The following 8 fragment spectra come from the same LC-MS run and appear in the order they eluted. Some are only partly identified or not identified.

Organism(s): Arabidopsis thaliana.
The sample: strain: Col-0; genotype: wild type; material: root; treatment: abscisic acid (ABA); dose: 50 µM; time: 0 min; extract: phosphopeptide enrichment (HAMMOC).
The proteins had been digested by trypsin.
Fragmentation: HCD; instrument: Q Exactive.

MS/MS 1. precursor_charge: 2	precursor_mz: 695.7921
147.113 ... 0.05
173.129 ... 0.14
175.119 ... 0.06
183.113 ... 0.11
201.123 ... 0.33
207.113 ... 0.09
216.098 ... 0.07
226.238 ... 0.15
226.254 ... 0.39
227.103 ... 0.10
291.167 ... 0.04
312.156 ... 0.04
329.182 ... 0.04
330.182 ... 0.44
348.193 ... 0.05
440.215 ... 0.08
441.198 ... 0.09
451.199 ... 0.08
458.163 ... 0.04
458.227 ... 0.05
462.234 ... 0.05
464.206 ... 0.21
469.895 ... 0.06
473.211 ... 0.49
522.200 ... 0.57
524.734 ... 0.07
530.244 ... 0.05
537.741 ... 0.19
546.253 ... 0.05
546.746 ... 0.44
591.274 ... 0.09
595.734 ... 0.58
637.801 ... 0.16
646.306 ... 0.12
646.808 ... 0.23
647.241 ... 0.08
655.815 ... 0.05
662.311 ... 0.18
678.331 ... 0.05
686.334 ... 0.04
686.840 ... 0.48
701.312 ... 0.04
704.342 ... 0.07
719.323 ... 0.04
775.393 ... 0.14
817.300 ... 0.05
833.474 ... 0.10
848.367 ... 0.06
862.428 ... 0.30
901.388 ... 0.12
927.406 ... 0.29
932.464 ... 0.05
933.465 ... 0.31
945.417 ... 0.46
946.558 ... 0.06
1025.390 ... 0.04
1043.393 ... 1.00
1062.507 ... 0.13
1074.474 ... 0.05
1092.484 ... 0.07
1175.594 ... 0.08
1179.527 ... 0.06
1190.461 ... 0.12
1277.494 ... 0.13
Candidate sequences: {"ISFPEEETS(ph)SGK": "85%", "ISFPEEET(ph)SSGK": "10%", "ISFPEEETSS(ph)GK": "5%"}
Positional isomers that this scan does not fully resolve.
Labelled peaks for the first candidate: y1 +K = 147.113, y3 +SG = 291.167, y4 +S(ph) = 458.163, y7 +EET = 817.300, y9 +PE = 1043.393, y9^2 = 522.200, y10 +F = 1190.461, y10^2 = 595.734, y11 +S = 1277.494, b2 +IS = 201.123, b3 +F = 348.193, y7-98 = 719.323, y8-98 = 848.367, y9-98 = 945.417, y9-18 = 1025.390, y9-98^2 = 473.211, y10-98 = 1092.484, y10-98^2 = 546.746, y11-98 = 1179.527, b2-18 = 183.113, b3-18 = 330.182, a2 = 173.129, p-98^2 = 646.808, internal PE = 227.103

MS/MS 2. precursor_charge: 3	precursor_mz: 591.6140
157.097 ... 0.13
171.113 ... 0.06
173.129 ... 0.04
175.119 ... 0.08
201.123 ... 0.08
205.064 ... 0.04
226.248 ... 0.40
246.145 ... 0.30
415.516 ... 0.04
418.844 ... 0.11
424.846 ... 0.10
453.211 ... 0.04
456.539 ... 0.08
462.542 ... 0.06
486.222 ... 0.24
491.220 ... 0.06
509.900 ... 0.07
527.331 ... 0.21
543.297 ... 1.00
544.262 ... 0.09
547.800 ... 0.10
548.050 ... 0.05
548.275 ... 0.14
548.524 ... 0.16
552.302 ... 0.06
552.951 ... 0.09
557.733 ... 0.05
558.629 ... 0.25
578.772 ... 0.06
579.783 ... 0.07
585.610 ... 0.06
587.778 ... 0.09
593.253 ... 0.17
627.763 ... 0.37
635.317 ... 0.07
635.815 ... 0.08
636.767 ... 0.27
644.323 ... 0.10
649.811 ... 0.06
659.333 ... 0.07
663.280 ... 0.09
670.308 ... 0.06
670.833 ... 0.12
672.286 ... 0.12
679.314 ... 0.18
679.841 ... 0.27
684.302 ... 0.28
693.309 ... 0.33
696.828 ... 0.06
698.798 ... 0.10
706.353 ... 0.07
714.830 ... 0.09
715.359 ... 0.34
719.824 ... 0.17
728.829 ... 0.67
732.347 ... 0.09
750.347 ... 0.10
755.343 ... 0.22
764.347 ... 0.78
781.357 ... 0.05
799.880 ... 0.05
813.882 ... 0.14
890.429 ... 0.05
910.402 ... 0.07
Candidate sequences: {"RSKS(ph)ELEGM(ox)ASIAAVGA": "55%", "RS(ph)KSELEGM(ox)ASIAAVGA": "40%"}
Positional isomers that this scan does not fully resolve.
Labelled peaks for the first candidate: y3 +VGA = 246.145, b6 = 781.357, b7 +E = 910.402, b9^2 +GM(ox) = 557.733, b10^2 +A = 593.253, b11^2 +S = 636.767, b12^2 +I = 693.309, b13^2 +A = 728.829, b14^2 +A = 764.347, b15^2 +V = 813.882, b10-98^2 = 544.262, b11-98^2 = 587.778, b11-18^2 = 627.763, b12-98^2 = 644.323, b12-18^2 = 684.302, b13-98^2 = 679.841, b13-18^2 = 719.824, b14-98^2 = 715.359, b14-18^2 = 755.343, p-18^3 = 585.610, internal VG = 157.097, internal AV = 171.113, internal SI-28 = 173.129, internal SI = 201.123, internal GM(ox) = 205.064

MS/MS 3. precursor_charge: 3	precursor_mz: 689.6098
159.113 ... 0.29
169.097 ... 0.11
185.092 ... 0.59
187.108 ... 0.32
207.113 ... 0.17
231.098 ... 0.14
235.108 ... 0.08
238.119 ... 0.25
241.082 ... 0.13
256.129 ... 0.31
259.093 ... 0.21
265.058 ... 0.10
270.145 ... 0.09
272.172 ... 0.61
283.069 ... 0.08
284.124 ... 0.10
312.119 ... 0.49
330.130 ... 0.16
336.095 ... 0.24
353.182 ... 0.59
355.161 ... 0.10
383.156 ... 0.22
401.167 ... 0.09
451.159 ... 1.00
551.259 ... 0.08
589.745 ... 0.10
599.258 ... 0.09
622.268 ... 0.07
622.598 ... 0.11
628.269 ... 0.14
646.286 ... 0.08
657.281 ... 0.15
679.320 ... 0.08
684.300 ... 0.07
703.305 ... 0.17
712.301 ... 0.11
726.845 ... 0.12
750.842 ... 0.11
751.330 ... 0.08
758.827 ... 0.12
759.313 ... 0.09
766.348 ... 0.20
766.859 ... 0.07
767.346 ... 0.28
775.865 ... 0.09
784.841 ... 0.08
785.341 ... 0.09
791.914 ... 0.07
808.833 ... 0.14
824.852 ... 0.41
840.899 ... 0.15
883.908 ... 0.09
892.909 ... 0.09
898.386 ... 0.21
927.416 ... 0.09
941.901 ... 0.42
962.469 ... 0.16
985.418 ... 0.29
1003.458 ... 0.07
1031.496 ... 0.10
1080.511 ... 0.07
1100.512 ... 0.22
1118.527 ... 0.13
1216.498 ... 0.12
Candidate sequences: {"EEAASS(ph)PVSGAADHQVPAS(ph)P": "90%", "EEAAS(ph)SPVSGAADHQVPAS(ph)P": "10%"}
Positional isomers that this scan does not fully resolve.
Labelled peaks for the first candidate: y2 +S(ph)P = 283.069, y4 +PA = 451.159, y12 = 1216.498, b2 +EE = 259.093, b3 +A = 330.130, b4 +A = 401.167, b16^2 = 808.833, y2-98 = 185.092, y2-18 = 265.058, y3-98 = 256.129, y3-18 = 336.095, y4-98 = 353.182, y11-98 = 1031.496, y12-98 = 1118.527, y16-98^2 = 784.841, b2-18 = 241.082, b3-18 = 312.119, b4-18 = 383.156, b14-98^2 = 646.286, a2 = 231.098, internal VS-28 = 159.113, internal PA = 169.097, internal VS = 187.108, y16-98^2 isotope = 785.341

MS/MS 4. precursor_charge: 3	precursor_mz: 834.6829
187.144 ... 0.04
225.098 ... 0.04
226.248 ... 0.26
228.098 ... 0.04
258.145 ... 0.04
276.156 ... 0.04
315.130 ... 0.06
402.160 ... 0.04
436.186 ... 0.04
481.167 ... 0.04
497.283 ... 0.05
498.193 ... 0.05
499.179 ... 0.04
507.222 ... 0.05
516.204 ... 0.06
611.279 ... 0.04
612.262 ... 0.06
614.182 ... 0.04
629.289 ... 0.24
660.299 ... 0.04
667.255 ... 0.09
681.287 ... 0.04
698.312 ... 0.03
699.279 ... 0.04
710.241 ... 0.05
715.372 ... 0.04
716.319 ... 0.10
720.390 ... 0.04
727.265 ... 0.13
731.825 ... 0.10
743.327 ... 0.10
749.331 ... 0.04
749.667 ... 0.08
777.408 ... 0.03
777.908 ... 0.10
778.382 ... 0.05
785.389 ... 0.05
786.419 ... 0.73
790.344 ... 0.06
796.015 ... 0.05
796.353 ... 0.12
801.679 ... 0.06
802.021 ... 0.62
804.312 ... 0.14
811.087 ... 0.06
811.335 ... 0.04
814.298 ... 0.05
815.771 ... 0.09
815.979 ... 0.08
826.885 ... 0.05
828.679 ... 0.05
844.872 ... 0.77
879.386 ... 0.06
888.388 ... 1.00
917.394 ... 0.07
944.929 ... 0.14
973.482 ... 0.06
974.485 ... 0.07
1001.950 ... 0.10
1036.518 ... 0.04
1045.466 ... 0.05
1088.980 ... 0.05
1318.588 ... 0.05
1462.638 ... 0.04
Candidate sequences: {"T(ph)GSSSNISPEGSGGSSLLHC(cam)AC(cam)EK": "65%", "TGS(ph)SSNISPEGSGGSSLLHC(cam)AC(cam)EK": "30%"}
Positional isomers that this scan does not fully resolve.
Labelled peaks for the first candidate: y2 +EK = 276.156, y3 +C(cam) = 436.186, y4 +A = 507.222, y5 +C(cam) = 667.255, y6 +H = 804.312, y7 +L = 917.394, y12 = 1318.588, y14 +GS = 1462.638, y14^2 = 731.825, y15^2 +E = 796.353, y16^2 +P = 844.872, y17^2 +S = 888.388, y18^2 +I = 944.929, y19^2 +N = 1001.950, y20^2 +S = 1045.466, y21^2 +S = 1088.980, b6 = 614.182, b7 +I = 727.265, b8 +S = 814.298, y2-18 = 258.145, y17-18^2 = 879.386, b3-98 = 228.098, b4-98 = 315.130, b5-98 = 402.160, b6-98 = 516.204, b7-98 = 629.289, b7-17 = 710.241, b8-98 = 716.319, p-98^3 = 802.021, p-18^3 = 828.679

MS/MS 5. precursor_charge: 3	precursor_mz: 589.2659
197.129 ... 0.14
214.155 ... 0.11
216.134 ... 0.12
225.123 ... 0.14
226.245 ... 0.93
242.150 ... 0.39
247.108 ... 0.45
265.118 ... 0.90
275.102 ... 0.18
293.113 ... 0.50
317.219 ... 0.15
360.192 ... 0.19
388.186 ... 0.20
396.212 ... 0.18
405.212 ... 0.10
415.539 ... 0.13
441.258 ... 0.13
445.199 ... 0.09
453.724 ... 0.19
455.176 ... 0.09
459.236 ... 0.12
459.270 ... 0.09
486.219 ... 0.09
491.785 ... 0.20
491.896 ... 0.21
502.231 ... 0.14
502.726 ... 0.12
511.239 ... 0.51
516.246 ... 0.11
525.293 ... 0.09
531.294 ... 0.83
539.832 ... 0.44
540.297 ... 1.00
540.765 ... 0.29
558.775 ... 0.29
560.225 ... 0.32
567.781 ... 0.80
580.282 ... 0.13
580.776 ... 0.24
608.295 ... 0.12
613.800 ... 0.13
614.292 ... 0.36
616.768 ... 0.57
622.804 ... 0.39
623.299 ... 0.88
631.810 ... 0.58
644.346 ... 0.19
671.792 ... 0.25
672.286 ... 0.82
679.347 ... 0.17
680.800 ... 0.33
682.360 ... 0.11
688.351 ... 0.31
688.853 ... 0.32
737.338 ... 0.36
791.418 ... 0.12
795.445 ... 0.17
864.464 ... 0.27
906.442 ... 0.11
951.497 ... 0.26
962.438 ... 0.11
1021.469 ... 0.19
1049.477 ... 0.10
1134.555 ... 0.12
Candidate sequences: {"EYIQIDDFGQSS(ph)RK": "55%", "EYIQIDDFGQS(ph)SRK": "45%"}
Positional isomers that this scan does not fully resolve.
Labelled peaks for the first candidate: y7^2 = 445.199, y9^2 +DD = 560.225, y10^2 +I = 616.768, y11^2 +Q = 680.800, y12^2 +I = 737.338, y12^3 = 491.896, b2 +EY = 293.113, y4-98 = 459.270, y6-98 = 644.346, y7-98 = 791.418, y7-98^2 = 396.212, y8-98 = 906.442, y8-98^2 = 453.724, y9-98 = 1021.469, y9-98^2 = 511.239, y10-98 = 1134.555, y10-98^2 = 567.781, y11-98^2 = 631.810, y11-18^2 = 671.792, y11-17^2 = 672.286, y12-98^2 = 688.351, b2-18 = 275.102, b3-18 = 388.186, b4-18 = 516.246, a2 = 265.118, internal IQ-28 = 214.155, internal IQ = 242.150, internal YIQ = 405.212, y12-98^2 isotope = 688.853

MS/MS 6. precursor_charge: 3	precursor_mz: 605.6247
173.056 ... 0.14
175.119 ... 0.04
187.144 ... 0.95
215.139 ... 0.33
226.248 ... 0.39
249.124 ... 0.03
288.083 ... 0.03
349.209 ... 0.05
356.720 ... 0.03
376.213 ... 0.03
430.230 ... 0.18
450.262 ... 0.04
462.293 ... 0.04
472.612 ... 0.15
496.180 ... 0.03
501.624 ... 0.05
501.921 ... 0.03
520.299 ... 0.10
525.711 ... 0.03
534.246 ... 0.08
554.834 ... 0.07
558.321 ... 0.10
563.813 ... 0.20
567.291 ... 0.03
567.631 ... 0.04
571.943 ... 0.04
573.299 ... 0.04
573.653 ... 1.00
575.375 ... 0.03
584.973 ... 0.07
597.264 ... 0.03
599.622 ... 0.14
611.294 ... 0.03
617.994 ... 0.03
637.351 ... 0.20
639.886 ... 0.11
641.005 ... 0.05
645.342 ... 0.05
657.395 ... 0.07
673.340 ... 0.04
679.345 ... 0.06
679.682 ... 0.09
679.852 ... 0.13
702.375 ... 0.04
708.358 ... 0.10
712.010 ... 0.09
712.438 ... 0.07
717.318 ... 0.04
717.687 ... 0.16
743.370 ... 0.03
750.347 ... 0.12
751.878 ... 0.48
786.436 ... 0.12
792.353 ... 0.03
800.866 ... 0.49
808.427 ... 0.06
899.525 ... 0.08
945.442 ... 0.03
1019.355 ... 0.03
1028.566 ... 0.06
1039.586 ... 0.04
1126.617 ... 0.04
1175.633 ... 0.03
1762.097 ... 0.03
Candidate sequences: {"TLSGS(ph)NFEIEVKPADK": "98%"}
Labelled peaks: y4 = 430.230, y5 +K = 558.321, y6 +V = 657.395, y7 +E = 786.436, y8 +I = 899.525, y8^2 = 450.262, y9 +E = 1028.566, y10 +F = 1175.633, y11^2 +N = 645.342, y14^2 +SGS(ph) = 800.866, y14^3 = 534.246, y15^3 +L = 571.943, b2 +TL = 215.139, y12-98^2 = 679.852, y13-98^2 = 708.358, y14-98^2 = 751.878, y14-17^2 = 792.353, y15-98^2 = 808.427, a2 = 187.144, p-18^3 = 599.622

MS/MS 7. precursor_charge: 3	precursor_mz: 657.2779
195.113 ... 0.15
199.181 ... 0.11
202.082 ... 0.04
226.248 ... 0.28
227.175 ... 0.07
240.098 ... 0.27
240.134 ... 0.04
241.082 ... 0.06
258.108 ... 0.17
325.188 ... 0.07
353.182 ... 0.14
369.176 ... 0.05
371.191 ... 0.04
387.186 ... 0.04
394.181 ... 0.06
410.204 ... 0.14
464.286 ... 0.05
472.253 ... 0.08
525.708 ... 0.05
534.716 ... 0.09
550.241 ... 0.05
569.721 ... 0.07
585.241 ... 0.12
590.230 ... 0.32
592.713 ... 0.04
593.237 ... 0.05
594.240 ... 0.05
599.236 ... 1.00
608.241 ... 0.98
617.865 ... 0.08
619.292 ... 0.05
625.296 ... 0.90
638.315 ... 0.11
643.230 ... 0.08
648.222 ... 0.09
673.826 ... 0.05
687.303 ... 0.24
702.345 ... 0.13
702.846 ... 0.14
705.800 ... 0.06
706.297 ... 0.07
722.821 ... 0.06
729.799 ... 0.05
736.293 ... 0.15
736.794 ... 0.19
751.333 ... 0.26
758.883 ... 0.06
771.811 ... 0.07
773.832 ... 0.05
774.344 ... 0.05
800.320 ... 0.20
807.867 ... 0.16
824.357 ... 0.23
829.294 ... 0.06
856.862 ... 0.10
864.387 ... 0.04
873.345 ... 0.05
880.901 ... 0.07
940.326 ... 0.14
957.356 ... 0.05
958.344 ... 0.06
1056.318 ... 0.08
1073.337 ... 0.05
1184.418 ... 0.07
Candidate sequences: {"EQLGAGFS(ph)FSRAS(ph)PNNK": "45%", "EQLGAGFSFS(ph)RAS(ph)PNNK": "35%", "EQLGAGFS(ph)FS(ph)RASPNNK": "5%"}
Positional isomers that this scan does not fully resolve.
Labelled peaks for the first candidate: y4 = 472.253, y12^2 = 736.293, y13^2 +A = 771.811, y14^2 +G = 800.320, y15^2 +L = 856.862, b2 +EQ = 258.108, b3 +L = 371.191, y12-98^2 = 687.303, y13-98^2 = 722.821, y14-98^2 = 751.333, y15-98^2 = 807.867, b2-18 = 240.098, b2-17 = 241.082, b3-18 = 353.182, b4-18 = 410.204, y12^2 isotope = 736.794

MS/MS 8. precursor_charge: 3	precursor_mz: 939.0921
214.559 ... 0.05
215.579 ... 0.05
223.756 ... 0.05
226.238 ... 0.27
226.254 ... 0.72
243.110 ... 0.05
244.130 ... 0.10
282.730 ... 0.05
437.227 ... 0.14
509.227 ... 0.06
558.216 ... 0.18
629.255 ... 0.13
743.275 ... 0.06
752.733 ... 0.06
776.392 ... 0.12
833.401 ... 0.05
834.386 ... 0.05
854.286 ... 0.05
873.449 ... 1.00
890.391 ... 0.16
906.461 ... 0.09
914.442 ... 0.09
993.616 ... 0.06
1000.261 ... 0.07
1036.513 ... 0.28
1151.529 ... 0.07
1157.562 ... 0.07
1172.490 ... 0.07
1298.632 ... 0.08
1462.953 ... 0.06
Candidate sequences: {"GENDAAAMESPVFAGANFYPPANEAFK": "60%"}
Labelled peaks: y7 = 776.392, y8 +P = 873.449, y8^2 = 437.227, y9 +Y = 1036.513, b6 = 558.216, b7 +A = 629.255, b12 = 1172.490, b8-17 = 743.275, internal GAN = 243.110